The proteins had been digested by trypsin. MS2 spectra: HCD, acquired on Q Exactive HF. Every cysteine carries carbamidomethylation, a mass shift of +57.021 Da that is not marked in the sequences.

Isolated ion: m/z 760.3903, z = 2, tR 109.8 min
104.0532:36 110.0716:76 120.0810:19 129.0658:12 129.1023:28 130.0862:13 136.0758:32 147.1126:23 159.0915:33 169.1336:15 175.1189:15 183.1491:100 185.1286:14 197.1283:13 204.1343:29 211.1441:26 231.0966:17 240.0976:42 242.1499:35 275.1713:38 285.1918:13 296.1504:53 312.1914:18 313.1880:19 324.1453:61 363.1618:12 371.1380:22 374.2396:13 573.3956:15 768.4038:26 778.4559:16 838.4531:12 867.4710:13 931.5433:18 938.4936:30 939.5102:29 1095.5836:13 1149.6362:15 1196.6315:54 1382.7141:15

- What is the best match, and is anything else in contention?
  - HWTEVVPVFSYR: near certain, 99%

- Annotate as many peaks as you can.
  175.1189 y1, 768.4038 y6, 867.4710 y7, 1196.6315 y10, 1382.7141 y11, 324.1453 b2, 296.1504 a2, 110.0716 immonium H, 120.0810 immonium F, 136.0758 immonium Y, 159.0915 immonium W